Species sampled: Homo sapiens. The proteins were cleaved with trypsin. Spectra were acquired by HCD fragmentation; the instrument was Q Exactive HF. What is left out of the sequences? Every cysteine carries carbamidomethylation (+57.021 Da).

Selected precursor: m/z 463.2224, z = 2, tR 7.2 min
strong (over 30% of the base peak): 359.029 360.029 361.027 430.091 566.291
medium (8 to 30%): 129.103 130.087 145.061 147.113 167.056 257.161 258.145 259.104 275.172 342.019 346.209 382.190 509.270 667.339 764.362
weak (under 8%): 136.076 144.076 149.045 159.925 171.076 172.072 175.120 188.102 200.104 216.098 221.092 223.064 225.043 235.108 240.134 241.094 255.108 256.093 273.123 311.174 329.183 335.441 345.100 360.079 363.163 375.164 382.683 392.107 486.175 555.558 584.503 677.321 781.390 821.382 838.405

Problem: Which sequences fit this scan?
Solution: SGNTGYAQK, very high, 99%

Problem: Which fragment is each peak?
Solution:
y5 566.291
b2 145.061
y1 147.113
y1-H2O 129.103
y3 346.209
y6 667.339
y2-NH3 258.145
y2-H2O 257.161
y1-NH3 130.087
y2 275.172
y7-NH3 764.362
y4 509.270
b3 259.104
y7-H2O^2 382.190
y7 781.390
Y immonium 136.076
y7-NH3^2 382.683
NT internal 216.098
y8 838.405
b3-H2O 241.094
AQ internal 200.104
GN-CO internal 144.076
GY internal 221.092
y8-NH3 821.382
NT-CO internal 188.102
GN internal 172.072
y3-NH3 329.183
YA internal 235.108

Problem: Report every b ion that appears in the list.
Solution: b2 and b3.

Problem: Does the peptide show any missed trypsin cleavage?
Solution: None were missed.